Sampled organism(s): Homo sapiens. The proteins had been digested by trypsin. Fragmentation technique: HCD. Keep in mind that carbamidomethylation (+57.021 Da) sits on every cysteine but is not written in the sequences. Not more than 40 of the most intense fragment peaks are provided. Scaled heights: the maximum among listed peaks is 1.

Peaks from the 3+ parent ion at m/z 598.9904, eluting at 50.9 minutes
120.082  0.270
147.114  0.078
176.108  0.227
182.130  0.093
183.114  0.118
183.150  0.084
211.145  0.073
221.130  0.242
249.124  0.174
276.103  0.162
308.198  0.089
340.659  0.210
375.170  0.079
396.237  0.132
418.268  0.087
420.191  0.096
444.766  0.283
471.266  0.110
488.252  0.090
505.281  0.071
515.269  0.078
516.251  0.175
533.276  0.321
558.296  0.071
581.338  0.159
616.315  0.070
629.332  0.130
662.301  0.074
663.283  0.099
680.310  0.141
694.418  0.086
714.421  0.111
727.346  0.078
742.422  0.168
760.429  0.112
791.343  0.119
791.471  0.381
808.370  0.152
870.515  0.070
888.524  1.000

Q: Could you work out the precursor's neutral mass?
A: Mass (neutral) 1793.949 Da, computed as (m/z − 1.00728) × 3.

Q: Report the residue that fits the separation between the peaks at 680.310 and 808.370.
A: Here the gap is 128.060, a match for glutamine (Q) with its residue mass of 128.059.

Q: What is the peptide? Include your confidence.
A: FTGNIM(ox)QVPPLYSALK
Match confidence: 99%

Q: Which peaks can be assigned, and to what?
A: 120.082: immonium F; 147.114: y1; 183.150: int. PL-CO; 211.145: int. PL; 221.130: a2; 249.124: b2; 276.103: int. M(ox)Q; 308.198: int. PPL; 375.170: int. NIM(ox); 396.237: y7++; 418.268: y4; 420.191: b4; 444.766: y8++; 471.266: int. PPLY; 505.281: a5; 515.269: b5-H2O; 516.251: b5-NH3; 533.276: b5; 558.296: int. PPLYS; 581.338: y5; 616.315: b6-CH4SO; 629.332: int. PPLYSA; 662.301: b6-H2O; 663.283: b6-NH3; 680.310: b6; 694.418: y6; 791.343: b7-NH3; 791.471: y7; 808.370: b7; 870.515: y8-H2O; 888.524: y8

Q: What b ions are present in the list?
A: b2, b4, b5, b6 and b7.